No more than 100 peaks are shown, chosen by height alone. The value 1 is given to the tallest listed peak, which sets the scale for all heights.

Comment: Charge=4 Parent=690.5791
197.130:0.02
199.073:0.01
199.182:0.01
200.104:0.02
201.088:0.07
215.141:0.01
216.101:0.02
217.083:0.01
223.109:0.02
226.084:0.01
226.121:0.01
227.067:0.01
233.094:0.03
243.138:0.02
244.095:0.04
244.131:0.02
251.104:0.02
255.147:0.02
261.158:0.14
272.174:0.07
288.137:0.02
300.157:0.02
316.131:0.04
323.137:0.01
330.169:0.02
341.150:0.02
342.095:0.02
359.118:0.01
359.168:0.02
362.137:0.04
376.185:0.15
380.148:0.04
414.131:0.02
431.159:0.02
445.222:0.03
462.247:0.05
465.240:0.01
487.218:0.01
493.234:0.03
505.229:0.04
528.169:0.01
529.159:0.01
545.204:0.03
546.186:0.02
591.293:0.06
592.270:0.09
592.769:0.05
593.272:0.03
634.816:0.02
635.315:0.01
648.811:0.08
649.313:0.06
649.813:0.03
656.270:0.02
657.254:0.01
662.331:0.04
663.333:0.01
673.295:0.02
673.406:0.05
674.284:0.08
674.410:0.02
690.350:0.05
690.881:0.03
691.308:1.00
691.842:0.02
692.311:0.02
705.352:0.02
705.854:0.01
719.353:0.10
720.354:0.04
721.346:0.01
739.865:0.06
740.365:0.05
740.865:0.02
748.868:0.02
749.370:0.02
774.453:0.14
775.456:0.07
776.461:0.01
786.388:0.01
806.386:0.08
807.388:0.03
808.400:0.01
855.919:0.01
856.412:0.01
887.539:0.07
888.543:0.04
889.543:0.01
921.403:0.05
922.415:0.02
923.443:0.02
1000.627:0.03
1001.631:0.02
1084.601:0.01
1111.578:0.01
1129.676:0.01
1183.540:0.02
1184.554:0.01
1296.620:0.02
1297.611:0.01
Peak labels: 201.088 (b2), 216.101 (internal-SGA), 255.147 (y2-17), 272.174 (y2), 300.157 (b3), 445.222 (y3-17), 462.247 (y3), 591.293 (y4), 592.270 (b10^2), 592.769 (b10^2 M+1), 593.272 (b10^2 M+2), 648.811 (b11^2), 649.313 (b11^2 M+1), 649.813 (b11^2 M+2), 662.331 (y5), 663.333 (y5 M+1), 705.352 (b12^2), 705.854 (b12^2 M+1), 719.353 (y6), 720.354 (y6 M+1), 739.865 (b13-18^2), 740.365 (b13-18^2 M+1), 740.865 (b13-18^2 M+2), 748.868 (b13^2), 749.370 (b13^2 M+1), 786.388 (b7), 806.386 (y7), 807.388 (y7 M+1), 855.919 (b15^2), 923.443 (b8), 1183.540 (b10), 1296.620 (b11)
Best candidate: AEVYSHVHMELISVDQDSGAEW[+3.9949]PR
Confidence: probable
Chemical formula: C119H179N33O41S | Intensity explained: 30% | Bonds covered: 15 of 23 | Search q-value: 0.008

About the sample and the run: Organism(s): Bombyx mori. Sample details: material: whole animal; time: egg, freshly laid (white); stage: egg. The digest was prepared with trypsin. These are HCD spectra acquired on Orbitrap Exploris 480.